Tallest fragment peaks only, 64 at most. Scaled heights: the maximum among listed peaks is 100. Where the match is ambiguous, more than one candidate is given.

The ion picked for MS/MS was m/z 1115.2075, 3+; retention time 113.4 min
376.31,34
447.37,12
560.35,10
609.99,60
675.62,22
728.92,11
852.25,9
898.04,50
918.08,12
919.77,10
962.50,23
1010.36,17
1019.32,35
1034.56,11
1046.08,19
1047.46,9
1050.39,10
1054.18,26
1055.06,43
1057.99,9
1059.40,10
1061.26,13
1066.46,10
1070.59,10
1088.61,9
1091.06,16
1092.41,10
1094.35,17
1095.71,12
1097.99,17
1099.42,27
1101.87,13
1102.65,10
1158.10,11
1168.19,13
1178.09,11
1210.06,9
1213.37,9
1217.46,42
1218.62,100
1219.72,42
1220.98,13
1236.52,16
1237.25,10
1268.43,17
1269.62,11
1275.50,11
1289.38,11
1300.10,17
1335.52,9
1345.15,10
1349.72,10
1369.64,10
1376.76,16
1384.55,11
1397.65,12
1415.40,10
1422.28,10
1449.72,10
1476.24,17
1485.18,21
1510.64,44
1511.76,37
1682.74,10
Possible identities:
* (tmt)-S(ph)LQENEEEEIGNLELAWDM(ox)LDLAK(tmt)	90%
* (tmt)-S(ph)LQENEEEEIGNLELAW(ox)DMLDLAK(tmt)	10%
The peaks do not settle the modification site.
PTMs: a TMT 6/10/11-plex tag on the N-terminus, phosphorylation on S1, oxidation on M19 and a TMT 6/10/11-plex tag on K24
Molecular formula: C136[13C]8H230N31[15N]2O53PS
Calculated monoisotopic mass: 3342.5984 Da
Matched intensity: 43%
Bond coverage: 14 of 23
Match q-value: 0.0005
Source protein: Nuclear autoantigenic sperm protein (NASP, P49321)
Position in protein: 503-526
Taxon: Homo sapiens
Measured neutral mass: 3342.601 Da
Peak assignments for the first candidate: 376.31 (y1), 447.37 (y2), 560.35 (y3), 675.62 (y4), 898.04 (b13^2+), 962.50 (b14^2+), 1010.36 (b6), 1019.32 (b15^2+), 1050.39 (y7), 1218.62 (y8-H2O), 1219.72 (y8-H2O isotope), 1236.52 (y8), 1268.43 (b8), 1269.62 (b8 isotope), 1289.38 (y20^2+), 1335.52 (b20^2+), 1397.65 (b9), 1510.64 (b10), 1511.76 (b10 isotope)

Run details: Organism of origin: Homo sapiens. Recorded for this sample: strain: HEK293T; material: cells; extract: phosphopeptide enrichment (Fe-NTA); fraction: 5. Digest: trypsin. Instrument: Orbitrap Fusion Lumos, CID. Fragment m/z values are accurate only to about 0.5.